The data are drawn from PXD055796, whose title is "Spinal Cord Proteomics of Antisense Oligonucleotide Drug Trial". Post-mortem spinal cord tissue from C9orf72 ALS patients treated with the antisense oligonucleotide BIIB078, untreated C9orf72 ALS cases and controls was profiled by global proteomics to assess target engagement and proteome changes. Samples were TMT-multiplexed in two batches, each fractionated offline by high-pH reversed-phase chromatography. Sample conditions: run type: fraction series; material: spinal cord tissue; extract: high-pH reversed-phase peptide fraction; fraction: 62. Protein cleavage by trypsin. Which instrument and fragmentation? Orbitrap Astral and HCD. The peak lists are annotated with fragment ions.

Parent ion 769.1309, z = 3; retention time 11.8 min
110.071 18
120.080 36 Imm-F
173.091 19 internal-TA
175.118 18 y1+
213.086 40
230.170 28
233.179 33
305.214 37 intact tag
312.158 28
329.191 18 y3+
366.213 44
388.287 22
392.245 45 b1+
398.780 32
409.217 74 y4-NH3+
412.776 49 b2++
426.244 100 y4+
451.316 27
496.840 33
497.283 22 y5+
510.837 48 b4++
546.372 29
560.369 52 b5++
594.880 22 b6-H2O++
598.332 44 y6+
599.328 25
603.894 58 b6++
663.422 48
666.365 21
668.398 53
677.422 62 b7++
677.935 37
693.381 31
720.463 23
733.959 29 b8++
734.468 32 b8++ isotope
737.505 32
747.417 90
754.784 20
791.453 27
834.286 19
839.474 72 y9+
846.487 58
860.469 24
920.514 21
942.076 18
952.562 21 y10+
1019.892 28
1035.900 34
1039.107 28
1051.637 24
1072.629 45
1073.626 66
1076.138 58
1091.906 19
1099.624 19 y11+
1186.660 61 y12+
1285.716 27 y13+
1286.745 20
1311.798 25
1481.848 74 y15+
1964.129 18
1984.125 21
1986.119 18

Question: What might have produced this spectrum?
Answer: [TMTpro]-SK[TMTpro]PVVSFIAGLTAPPGR (firm)

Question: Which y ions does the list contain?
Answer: y1, y3, y4, y5, y6, y9, y10, y11, y12, y13 and y15.

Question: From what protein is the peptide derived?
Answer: Succinate--CoA ligase [ADP/GDP-forming] subunit alpha, mitochondrial (SUCLG1, P53597), residues 279 to 295.